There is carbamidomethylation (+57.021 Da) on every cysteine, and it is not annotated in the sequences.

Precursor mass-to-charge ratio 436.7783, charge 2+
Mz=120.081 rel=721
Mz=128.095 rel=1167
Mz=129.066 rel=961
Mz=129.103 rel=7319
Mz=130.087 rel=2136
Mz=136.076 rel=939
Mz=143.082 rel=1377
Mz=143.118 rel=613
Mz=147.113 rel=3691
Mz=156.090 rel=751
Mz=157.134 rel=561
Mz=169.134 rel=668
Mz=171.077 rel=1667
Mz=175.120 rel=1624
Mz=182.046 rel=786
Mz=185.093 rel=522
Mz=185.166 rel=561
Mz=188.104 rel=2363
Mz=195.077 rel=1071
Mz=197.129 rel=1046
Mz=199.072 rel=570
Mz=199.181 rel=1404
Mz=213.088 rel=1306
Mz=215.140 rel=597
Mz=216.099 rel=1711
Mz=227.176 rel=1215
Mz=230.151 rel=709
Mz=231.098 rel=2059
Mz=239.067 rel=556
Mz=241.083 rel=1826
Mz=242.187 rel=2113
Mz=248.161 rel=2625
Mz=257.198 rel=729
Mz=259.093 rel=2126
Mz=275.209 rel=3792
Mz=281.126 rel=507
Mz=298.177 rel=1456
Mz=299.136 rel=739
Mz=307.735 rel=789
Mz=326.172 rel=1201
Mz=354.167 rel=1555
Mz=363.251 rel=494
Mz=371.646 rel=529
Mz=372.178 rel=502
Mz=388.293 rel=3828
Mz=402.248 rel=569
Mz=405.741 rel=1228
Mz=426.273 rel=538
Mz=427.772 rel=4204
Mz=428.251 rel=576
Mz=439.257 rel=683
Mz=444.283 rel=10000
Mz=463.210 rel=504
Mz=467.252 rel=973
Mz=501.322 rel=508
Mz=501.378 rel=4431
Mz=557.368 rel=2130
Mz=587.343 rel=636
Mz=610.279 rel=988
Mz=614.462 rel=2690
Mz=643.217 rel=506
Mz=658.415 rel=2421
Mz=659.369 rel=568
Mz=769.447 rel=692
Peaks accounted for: 129.103 (y1-H2O) | 501.378 (y4) | 427.772 (precursor-H2O^2) | 388.293 (y3) | 275.209 (y2) | 147.113 (y1) | 614.462 (y5) | 130.087 (y1-NH3) | 259.093 (b2) | 231.098 (a2) | 241.083 (b2-H2O) | 354.167 (b3-H2O) | 467.252 (b4-H2O) | 307.735 (y5^2) | 257.198 (y2-H2O) | 372.178 (b3) | 363.251 (y6-H2O^2)
Shortlist:
1) EEIIIKK [98%]
Modified residues: none
Bond coverage: 5 of 6
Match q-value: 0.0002
Observed mass: 871.542 Da

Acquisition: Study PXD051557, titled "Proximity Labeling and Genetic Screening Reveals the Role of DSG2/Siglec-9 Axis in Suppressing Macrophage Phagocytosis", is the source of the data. This one is from Homo sapiens. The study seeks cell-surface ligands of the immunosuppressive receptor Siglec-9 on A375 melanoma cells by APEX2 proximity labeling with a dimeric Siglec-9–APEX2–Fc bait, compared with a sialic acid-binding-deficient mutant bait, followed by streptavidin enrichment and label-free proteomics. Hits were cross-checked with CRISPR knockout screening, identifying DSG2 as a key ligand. Sample details: strain: A375 melanoma cell line; material: cells; extract: streptavidin enrichment of biotinylated proteins. The peptides come from proteins digested with trypsin. How were the spectra acquired? On Q Exactive, using HCD.